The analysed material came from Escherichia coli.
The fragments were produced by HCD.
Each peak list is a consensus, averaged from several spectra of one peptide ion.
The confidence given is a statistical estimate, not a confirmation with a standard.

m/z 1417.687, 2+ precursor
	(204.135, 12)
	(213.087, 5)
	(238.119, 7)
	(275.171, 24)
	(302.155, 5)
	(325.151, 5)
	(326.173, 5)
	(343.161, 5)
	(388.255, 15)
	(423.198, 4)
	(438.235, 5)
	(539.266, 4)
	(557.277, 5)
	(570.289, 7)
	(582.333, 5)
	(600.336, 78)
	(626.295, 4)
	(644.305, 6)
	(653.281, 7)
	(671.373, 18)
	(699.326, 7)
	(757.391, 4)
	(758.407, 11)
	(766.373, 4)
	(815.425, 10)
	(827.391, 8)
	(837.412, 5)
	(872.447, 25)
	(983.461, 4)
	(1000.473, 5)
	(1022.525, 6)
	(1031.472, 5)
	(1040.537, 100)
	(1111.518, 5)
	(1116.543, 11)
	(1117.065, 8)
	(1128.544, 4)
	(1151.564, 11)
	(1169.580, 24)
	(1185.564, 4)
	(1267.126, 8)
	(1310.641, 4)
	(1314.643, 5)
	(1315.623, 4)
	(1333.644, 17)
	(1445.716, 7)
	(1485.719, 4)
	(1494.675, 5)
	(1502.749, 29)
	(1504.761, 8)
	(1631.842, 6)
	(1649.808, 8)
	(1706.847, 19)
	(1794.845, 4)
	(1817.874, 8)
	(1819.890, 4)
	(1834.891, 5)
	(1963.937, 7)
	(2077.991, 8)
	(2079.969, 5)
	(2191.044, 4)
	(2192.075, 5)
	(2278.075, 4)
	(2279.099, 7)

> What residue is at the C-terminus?
Lysine, K.

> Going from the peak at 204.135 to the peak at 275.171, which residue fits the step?
The observed gap, 71.036, agrees with the residue mass of alanine (A), 71.037.

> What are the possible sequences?
GMLPSASLNEQGFGLYEPAGGSAPDIAGK [almost certain, 99%]

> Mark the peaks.
1040.537 -> y12, 600.336 -> y6, 1502.749 -> b15, 872.447 -> y10, 275.171 -> y3, 1169.580 -> y13, 1706.847 -> y18, 671.373 -> y7, 388.255 -> y4, 204.135 -> y2, 1151.564 -> y13-H2O, 758.407 -> y8, 815.425 -> y9, 2077.991 -> y21, 1817.874 -> y19-NH3, 1649.808 -> y17, 1267.126 -> y26++, 2279.099 -> y23 iso1, 1963.937 -> y20, 1445.716 -> y15, 570.289 -> int PSASLN, 644.305 -> b7, 1022.525 -> y12-H2O, 1111.518 -> b11-NH3, 557.277 -> b6, 343.161 -> int PSAS, 326.173 -> int PDI, 1314.643 -> b13-H2O, 1834.891 -> y19, 582.333 -> y6-H2O, 302.155 -> b3, 213.087 -> int PD, 2192.075 -> y22 iso1, 1000.473 -> b10, 1315.623 -> b13-NH3, 2278.075 -> y23, 539.266 -> b6-H2O, 2191.044 -> y22, 757.391 -> b8, 1128.544 -> b11, 1185.564 -> b12, 983.461 -> b10-NH3, 1485.719 -> b15-NH3, 626.295 -> b7-H2O, 1794.845 -> b17